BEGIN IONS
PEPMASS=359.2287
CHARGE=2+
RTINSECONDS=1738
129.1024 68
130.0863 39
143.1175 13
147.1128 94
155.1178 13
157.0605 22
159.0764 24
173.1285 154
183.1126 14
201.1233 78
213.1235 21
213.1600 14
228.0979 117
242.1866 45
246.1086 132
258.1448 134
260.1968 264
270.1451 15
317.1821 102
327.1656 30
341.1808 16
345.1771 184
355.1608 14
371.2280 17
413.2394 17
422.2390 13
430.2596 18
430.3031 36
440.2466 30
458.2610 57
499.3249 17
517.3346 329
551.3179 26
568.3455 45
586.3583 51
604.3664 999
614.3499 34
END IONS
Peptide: ISSAVLK (99%)
Monoisotopic mass: 716.4432 Da
Mass error: -0.5 ppm
Source protein: NADH dehydrogenase [ubiquinone] 1 alpha subcomplex subunit 8 (NDUFA8, P51970)
Protein's organism: Homo sapiens
Residues whose order the peaks leave open: A4-V5
Fragment assignments: {"y1-H2O": 129.1024, "y1-NH3": 130.0863, "y1": 147.1128, "int SA": 159.0764, "a2": 173.1285, "b2-H2O": 183.1126, "b2": 201.1233, "int VL": 213.1600, "int SSA-H2O": 228.0979, "y2-H2O": 242.1866, "int SSA": 246.1086, "int SAV": 258.1448, "y2": 260.1968, "b3-H2O": 270.1451, "b4-H2O": 341.1808, "int SSAV": 345.1771, "int SAVL": 371.2280, "y4": 430.3031, "b5-H2O": 440.2466, "b5": 458.2610, "y5-H2O": 499.3249, "y5": 517.3346, "y6-H2O": 586.3583, "y6": 604.3664}

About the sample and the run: The biological source of the sample is Homo sapiens. The protease used was trypsin. Peptide fragmentation: HCD.